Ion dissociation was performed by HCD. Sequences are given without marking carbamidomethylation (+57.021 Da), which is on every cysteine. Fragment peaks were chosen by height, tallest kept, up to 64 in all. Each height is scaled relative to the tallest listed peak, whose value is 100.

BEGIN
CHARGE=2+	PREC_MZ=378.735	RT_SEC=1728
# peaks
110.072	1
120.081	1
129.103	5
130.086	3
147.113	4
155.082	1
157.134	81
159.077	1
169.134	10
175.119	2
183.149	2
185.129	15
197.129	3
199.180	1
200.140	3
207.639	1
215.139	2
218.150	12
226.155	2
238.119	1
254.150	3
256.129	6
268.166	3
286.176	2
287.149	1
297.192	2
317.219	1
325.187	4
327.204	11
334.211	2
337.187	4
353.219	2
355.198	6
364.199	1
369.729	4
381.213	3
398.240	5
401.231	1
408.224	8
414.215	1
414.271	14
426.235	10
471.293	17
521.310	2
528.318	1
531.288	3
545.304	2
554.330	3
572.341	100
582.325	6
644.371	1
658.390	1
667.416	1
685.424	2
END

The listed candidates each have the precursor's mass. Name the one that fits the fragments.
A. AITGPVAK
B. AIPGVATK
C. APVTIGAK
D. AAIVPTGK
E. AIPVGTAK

Final answer: A, AITGPVAK. The b and y ion matches total 10 for A, 4 for B, 4 for C, 2 for D and 5 for E.

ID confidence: 0.99
Fragment assignments:
y6 572.341
a2 157.134
y5 471.293
b2 185.129
y4 414.271
y2 218.150
int(PV-CO) 169.134
int(TGPV) 355.198
int(TGP) 256.129
y1-H2O 129.103
prec-H2O++ 369.729
y1 147.113
b4-H2O 325.187
b3-H2O 268.166
int(GPV) 254.150
y6-H2O 554.330
int(PV) 197.129
y1-NH3 130.086
y2-H2O 200.140
y7-H2O++ 334.211
y7 685.424
b3 286.176
b6-H2O 521.310
int(IT) 215.139
int(GP) 155.082
y7-H2O 667.416
int(TGP-H2O) 238.119
int(TG) 159.077
y3 317.219
y4++ 207.639